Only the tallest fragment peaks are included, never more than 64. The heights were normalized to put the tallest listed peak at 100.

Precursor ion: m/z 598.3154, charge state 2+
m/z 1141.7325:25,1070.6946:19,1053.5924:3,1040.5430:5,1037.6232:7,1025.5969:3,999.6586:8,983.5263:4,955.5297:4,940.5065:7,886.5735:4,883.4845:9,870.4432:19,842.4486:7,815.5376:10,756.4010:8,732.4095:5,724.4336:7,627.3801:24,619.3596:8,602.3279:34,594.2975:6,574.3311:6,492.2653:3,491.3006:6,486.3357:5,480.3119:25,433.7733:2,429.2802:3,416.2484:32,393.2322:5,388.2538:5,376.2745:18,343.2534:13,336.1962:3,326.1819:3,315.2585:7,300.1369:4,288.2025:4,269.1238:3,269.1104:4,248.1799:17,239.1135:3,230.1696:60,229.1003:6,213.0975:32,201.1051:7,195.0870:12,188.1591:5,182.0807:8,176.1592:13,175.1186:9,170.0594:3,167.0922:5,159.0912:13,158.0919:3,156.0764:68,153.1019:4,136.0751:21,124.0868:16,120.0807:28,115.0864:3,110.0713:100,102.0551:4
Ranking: {"[TMT6plex]-WWPGNLGH": "99%"}
Chemical formula: C55[13C]4H79N14[15N]O12
Theoretical neutral mass: 1194.6137 Da
Error: +2.1 ppm
Share of listed intensity explained: 52%
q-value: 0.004
Protein match: Acyl-coenzyme A oxidase (NEMVEDRAFT_v1g170851, A7SI32)
Residues: 173-180
Organism: Nematostella vectensis
Measured neutral mass: 1194.616 Da
Residues the ladder does not order: P3-G4
Ion assignments: [(156.0764, "y1"), (213.0975, "y2"), (326.1819, "y3"), (594.2975, "y6"), (416.2484, "b1"), (602.3279, "b2"), (756.4010, "b4"), (870.4432, "b5"), (983.5263, "b6"), (1040.5430, "b7"), (195.0870, "y2-H2O"), (388.2538, "a1"), (574.3311, "a2"), (842.4486, "a5"), (955.5297, "a6"), (269.1238, "internal PGN"), (110.0713, "Imm-H"), (159.0912, "Imm-W"), (230.1696, "cleaved tag")]

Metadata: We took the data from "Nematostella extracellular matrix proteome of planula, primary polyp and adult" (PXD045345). Organism(s): Nematostella vectensis. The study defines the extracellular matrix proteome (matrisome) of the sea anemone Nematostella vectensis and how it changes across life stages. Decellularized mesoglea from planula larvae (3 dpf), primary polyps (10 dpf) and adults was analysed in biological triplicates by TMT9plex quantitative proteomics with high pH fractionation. Sample conditions: material: decellularized mesoglea (extracellular matrix). The peptides come from proteins digested with trypsin. The instrument used was Q Exactive.